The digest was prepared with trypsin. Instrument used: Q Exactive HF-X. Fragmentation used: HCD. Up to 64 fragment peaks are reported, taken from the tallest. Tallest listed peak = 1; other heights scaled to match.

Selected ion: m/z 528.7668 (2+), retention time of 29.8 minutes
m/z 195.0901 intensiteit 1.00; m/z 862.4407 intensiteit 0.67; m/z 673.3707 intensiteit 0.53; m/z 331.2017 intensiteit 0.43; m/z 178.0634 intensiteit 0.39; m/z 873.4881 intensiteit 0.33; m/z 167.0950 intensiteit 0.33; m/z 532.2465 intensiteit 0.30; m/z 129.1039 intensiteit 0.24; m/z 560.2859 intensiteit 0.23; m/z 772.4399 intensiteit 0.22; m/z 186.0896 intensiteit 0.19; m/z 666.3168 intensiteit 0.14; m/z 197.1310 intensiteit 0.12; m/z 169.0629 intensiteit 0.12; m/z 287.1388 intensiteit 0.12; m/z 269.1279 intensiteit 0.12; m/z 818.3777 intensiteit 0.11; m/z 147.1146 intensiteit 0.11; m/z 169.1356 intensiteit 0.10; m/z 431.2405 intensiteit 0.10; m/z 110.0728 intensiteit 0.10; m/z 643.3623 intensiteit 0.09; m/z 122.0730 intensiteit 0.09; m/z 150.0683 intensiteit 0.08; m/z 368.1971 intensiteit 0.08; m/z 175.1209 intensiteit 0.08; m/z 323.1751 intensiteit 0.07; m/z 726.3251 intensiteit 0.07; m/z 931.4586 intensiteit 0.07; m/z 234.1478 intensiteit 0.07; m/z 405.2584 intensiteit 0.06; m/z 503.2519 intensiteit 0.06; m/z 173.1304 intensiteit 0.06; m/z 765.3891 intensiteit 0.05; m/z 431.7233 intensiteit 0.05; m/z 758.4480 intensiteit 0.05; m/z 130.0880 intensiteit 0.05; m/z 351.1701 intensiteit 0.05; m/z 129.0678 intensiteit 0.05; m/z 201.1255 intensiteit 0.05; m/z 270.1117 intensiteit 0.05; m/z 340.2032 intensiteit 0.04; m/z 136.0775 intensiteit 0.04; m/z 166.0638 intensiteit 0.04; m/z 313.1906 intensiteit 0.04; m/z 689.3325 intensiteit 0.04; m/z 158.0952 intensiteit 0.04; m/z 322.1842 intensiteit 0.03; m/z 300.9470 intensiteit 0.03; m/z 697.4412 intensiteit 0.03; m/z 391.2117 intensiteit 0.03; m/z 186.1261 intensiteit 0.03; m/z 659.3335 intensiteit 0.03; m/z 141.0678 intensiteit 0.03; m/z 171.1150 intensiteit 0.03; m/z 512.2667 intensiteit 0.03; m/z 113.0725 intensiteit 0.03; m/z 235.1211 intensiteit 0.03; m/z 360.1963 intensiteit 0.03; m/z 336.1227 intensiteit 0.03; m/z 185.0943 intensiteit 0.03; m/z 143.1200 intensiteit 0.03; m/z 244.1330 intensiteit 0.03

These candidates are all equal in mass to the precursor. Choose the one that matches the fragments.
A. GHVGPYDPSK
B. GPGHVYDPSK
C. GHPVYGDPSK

Option: C; peptide: GHPVYGDPSK.

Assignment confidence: 0.99
Interpreted peaks:
b(2) 195.0901
y(8) 862.4407
y(3) 331.2017
a(2) 167.0950
int(PVYGD) 532.2465
y(1)-H2O 129.1039
y(6) 666.3168
int(PV) 197.1310
y(1) 147.1146
int(PV-CO) 169.1356
imm. H 110.0728
b(7) 726.3251
y(2) 234.1478
y(5) 503.2519
y(7) 765.3891
y(8)++ 431.7233
y(1)-NH3 130.0880
int(GDP) 270.1117
imm. Y 136.0775
y(3)-H2O 313.1906
b(4) 391.2117
int(HP) 235.1211
int(PVY) 360.1963
int(YGD) 336.1227
int(PS) 185.0943